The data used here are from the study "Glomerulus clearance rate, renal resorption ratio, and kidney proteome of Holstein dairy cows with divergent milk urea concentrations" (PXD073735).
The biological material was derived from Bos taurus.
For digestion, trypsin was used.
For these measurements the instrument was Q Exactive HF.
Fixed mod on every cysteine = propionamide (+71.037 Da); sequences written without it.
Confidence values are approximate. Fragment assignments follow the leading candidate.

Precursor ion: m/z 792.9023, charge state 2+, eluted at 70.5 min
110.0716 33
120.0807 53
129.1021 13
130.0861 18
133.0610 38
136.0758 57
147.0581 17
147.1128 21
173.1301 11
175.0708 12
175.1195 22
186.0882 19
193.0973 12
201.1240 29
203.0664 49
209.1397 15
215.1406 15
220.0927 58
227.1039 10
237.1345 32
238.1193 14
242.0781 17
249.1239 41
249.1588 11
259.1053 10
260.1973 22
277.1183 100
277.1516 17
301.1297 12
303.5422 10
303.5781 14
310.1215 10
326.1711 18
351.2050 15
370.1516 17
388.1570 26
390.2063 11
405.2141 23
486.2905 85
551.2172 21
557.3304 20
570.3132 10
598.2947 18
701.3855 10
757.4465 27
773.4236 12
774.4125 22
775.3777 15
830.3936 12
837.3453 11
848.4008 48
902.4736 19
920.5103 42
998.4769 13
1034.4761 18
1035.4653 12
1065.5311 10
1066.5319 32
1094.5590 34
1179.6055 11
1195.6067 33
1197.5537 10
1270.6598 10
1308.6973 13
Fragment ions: 277.1183 -> b2, 486.2905 -> y4, 136.0758 -> imm Y, 120.0807 -> imm F, 920.5103 -> y8, 249.1239 -> a2, 1094.5590 -> y9, 1195.6067 -> y10, 201.1240 -> internal SL, 757.4465 -> y7, 260.1973 -> y2, 147.1128 -> y1, 557.3304 -> y5, 130.0861 -> y1-17, 215.1406 -> internal LT, 1308.6973 -> y11, 129.1021 -> y1-18, 390.2063 -> b3, 173.1301 -> internal SL-28, 259.1053 -> b2-18, 227.1039 -> internal PQ[+0.9840]
Rank 1: FELTCYSLAPQ[+0.9840]IK (near certain, 98%)
Monoisotopic mass: 1583.7905 Da
Explained intensity: 45%
Source protein: Argininosuccinate synthase (ASS1, P14568)
Location: 128-140
Residues the ladder does not order: F1-E2, S7-L8, P10-Q11